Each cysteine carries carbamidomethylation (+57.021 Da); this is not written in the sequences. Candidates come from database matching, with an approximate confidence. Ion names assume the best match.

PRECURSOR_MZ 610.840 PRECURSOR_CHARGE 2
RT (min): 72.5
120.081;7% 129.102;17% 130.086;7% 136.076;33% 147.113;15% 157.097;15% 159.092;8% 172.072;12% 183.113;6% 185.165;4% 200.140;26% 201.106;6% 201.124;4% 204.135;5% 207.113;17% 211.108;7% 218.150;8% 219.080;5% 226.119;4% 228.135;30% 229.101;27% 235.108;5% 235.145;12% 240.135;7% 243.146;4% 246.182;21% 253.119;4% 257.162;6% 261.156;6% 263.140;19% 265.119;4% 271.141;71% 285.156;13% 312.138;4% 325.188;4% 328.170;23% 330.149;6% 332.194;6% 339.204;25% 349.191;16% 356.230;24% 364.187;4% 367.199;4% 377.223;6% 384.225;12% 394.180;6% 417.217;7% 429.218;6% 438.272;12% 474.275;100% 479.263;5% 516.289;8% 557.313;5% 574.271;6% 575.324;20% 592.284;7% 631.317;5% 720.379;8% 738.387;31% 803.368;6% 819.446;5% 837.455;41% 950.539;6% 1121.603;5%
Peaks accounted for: 147.113 -> y1, 246.182 -> y2, 377.223 -> y3, 474.275 -> y4, 575.324 -> y5, 738.387 -> y6, 837.455 -> y7, 950.539 -> y8, 1121.603 -> y10, 157.097 -> b2, 271.141 -> b3, 384.225 -> b4, 130.086 -> y1-NH3, 557.313 -> y5-H2O, 720.379 -> y6-H2O, 819.446 -> y7-H2O, 367.199 -> b4-NH3, 129.102 -> a2, 243.146 -> a3, 356.230 -> a4, 172.072 -> internal GN, 200.140 -> internal NI-CO, 201.106 -> internal PM-CO, 228.135 -> internal NI, 229.101 -> internal PM, 235.145 -> internal VY-CO, 263.140 -> internal VY, 265.119 -> internal YT, 285.156 -> internal GNI, 312.138 -> internal TPM-H2O, 328.170 -> internal PMV, 330.149 -> internal TPM, 364.187 -> internal VYT, 429.218 -> internal TPMV, 136.076 -> Imm-Y
Sequence: VGNIVYTPMVK (99%)
Mods: none
Formula: C56H93N13O15S
Theoretical neutral mass: 1219.6635 Da
Intensity explained: 75%
Measured neutral mass: 1219.665 Da

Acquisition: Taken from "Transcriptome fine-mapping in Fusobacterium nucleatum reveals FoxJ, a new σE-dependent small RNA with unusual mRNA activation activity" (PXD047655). The sample comes from Fusobacterium nucleatum subsp. nucleatum ATCC 23726. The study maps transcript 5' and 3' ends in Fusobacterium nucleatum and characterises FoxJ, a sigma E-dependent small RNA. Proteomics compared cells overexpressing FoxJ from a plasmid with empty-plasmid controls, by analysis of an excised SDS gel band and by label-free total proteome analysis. The sample: strain: ATCC 23726; material: cells; genome: NZ_CP028109.1. Digest: trypsin. Recorded with HCD fragmentation (instrument: Orbitrap Fusion).